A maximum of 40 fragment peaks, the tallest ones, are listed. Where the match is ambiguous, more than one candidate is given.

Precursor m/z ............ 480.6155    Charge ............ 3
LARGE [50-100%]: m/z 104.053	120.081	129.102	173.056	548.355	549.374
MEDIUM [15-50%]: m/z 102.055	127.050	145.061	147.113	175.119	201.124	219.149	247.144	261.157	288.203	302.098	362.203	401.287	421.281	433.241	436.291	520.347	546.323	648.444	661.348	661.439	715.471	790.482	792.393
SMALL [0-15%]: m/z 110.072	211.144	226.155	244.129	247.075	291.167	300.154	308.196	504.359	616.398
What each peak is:
- y1 +K, 147.11
- y2 +N, 261.16
- y3 +T, 362.20
- y4 +A, 433.24
- y5 +L, 546.32
- y6 +D, 661.35
- y7 +M, 792.39
- b2 +KP, 226.16
- b4 +PL, 436.29
- b5 +L, 549.37
- b6 +V, 648.44
- y1-H2O, 129.10
- y2-NH3, 244.13
- int DLA, 300.15
- int PPL, 308.20
- int PPLL, 421.28
- int PPLLV, 520.35
- immonium M, 104.05
Match: KPPLLVMDLATNK, almost certain, 99%
Theoretical neutral mass: 1438.8218 Da
Mass error: +2.0 ppm
Matched intensity: 43%
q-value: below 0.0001
Protein: Uncharacterized protein (CHLRE_09g392282v5, A0A2K3DE97)
Location: 553-565

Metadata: The sample comes from Chlamydomonas reinhardtii. Recorded for this sample: strain: 21gr (CC-1690, mt+); genotype: wild type; material: cilia. Proteins were subjected to digestion with trypsin. Instrument and fragmentation method: Q Exactive HF, HCD.